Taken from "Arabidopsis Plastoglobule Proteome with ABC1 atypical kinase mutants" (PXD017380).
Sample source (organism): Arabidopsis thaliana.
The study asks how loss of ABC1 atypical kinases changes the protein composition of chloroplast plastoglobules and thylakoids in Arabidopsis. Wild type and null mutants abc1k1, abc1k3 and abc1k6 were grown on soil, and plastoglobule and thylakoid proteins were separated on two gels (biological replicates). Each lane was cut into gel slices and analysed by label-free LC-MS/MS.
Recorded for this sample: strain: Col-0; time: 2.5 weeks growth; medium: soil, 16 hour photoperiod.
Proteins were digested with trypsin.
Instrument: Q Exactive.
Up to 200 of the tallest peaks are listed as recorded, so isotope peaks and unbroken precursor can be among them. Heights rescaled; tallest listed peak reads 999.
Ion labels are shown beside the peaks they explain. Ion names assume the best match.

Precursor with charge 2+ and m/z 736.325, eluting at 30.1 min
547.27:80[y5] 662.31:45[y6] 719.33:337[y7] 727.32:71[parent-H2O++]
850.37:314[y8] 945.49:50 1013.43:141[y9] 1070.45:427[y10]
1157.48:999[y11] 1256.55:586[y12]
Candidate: SQVSGYMGDDDLGK (99%)
Calculated monoisotopic mass: 1470.6297 Da